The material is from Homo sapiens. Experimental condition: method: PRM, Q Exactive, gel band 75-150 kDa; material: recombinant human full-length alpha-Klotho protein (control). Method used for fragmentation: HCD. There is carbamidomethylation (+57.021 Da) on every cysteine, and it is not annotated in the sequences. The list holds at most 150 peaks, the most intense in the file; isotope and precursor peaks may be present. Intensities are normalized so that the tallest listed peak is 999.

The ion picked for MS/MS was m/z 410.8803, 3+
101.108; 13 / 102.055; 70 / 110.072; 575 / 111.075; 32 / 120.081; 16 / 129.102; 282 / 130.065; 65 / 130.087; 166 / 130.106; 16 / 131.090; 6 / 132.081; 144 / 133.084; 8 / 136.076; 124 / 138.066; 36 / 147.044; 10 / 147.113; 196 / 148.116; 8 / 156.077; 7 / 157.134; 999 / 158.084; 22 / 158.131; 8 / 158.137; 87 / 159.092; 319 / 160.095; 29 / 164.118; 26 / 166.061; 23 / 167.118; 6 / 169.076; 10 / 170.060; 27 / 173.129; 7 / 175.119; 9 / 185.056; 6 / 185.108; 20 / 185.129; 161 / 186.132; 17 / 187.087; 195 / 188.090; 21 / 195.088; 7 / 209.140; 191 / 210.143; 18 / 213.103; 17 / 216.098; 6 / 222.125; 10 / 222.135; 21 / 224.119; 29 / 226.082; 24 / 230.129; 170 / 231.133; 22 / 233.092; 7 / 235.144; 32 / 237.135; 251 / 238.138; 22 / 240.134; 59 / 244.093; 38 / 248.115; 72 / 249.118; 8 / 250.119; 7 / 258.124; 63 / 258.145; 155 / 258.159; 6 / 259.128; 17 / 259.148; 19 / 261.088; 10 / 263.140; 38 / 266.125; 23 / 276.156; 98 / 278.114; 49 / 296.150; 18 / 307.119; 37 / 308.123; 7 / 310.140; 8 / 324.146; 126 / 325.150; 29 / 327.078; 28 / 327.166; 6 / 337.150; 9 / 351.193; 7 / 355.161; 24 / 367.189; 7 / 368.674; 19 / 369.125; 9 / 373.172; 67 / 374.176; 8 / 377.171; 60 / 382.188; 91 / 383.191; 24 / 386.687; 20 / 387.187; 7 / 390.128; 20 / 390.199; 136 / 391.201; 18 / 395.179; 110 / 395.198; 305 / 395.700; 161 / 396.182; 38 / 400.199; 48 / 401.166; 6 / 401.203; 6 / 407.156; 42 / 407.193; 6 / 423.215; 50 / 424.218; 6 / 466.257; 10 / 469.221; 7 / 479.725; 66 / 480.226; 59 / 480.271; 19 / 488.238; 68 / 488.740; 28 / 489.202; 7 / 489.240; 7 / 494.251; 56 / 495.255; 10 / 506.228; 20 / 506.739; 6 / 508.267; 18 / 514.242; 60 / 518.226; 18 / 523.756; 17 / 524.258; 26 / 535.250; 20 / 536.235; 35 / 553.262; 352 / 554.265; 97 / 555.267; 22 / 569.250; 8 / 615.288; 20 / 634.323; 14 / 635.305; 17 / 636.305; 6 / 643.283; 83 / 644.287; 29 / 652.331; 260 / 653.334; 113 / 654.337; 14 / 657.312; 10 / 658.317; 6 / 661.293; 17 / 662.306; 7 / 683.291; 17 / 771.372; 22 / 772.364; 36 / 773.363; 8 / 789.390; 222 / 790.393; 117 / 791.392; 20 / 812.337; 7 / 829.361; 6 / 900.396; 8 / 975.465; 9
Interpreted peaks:
147.113,y(1) +K
276.156,y(2) +E
390.199,y(3) +N
553.262,y(4) +Y
652.331,y(5) +V
789.390,y(6) +H
395.198,y(6) 2+
975.465,y(7) +W
488.238,y(7) 2+
523.756,y(8) 2+ +A
185.129,b(2) +AL
129.102,y(1)-H2O
130.087,y(1)-NH3
258.145,y(2)-H2O
373.172,y(3)-NH3
187.087,y(3)-NH3 2+
535.250,y(4)-H2O
536.235,y(4)-NH3
634.323,y(5)-H2O
635.305,y(5)-NH3
771.372,y(6)-H2O
772.364,y(6)-NH3
386.687,y(6)-NH3 2+
479.725,y(7)-NH3 2+
167.118,b(2)-H2O
157.134,a(2)
209.140,internal HV-CO
216.098,internal NE-CO
226.082,internal NE-H2O
230.129,internal AW-CO
235.144,internal VY-CO
237.135,internal HV
244.093,internal NE
250.119,internal YN-CO
258.124,internal AW
263.140,internal VY
278.114,internal YN
296.150,internal WH-CO
324.146,internal WH
400.199,internal HVY
407.156,internal YNE
423.215,internal WHV
494.251,internal AWHV
506.228,internal VYNE
508.267,internal LAWH
514.242,internal HVYN
101.108,immonium K
102.055,immonium E
110.072,immonium H
136.076,immonium Y
159.092,immonium W
111.075,immonium H M+1
130.106,y(1)-H2O M+1
131.090,y(1)-NH3 M+1
148.116,y(1) M+1
158.137,a(2) M+1
160.095,immonium W M+1
186.132,b(2) M+1
210.143,internal HV-CO M+1
231.133,internal AW-CO M+1
238.138,internal HV M+1
259.128,internal AW M+1
259.148,y(2)-H2O M+1
325.150,internal WH M+1
374.176,y(3)-NH3 M+1
387.187,y(6)-NH3 2+ M+1
391.201,y(3) M+1
395.700,y(6) 2+ M+1
401.203,internal HVY M+1
424.218,internal WHV M+1
480.226,y(7)-NH3 2+ M+1
488.740,y(7) 2+ M+1
489.240,y(7) 2+ M+2
495.255,internal AWHV M+1
554.265,y(4) M+1
555.267,y(4) M+2
636.305,y(5)-NH3 M+1
653.334,y(5) M+1
654.337,y(5) M+2
773.363,y(6)-NH3 M+1
790.393,y(6) M+1
791.392,y(6) M+2
Best candidate: ALAWHVYNEK
Conf.: very high
Formula: C58H83N15O15
Explained intensity: 83%
Cleavages seen: 8 of 9
From protein: Klotho (KL, Q9UEF7)
Location: 708-717